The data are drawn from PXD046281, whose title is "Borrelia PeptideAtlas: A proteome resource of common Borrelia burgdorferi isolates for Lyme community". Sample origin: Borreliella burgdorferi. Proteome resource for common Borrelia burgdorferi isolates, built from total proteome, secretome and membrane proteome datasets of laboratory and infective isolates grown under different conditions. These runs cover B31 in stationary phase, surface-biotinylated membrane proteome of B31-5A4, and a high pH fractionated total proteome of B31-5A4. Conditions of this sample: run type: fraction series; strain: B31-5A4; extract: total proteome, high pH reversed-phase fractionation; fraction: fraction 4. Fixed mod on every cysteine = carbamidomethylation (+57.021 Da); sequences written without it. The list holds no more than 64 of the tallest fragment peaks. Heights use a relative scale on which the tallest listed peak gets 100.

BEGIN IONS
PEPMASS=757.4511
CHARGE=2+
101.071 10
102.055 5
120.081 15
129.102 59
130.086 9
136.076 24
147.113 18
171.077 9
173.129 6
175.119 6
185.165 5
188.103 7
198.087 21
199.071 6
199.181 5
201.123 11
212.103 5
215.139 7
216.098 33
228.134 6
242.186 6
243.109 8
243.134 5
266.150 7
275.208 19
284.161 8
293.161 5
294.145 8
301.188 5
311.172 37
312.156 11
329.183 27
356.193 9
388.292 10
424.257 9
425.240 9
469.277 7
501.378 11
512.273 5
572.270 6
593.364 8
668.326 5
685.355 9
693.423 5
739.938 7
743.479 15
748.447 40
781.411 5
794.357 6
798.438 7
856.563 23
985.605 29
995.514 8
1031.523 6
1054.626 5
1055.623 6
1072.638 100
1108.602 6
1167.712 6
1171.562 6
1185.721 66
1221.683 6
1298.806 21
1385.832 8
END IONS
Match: unassigned
Observed mass: 1512.888 Da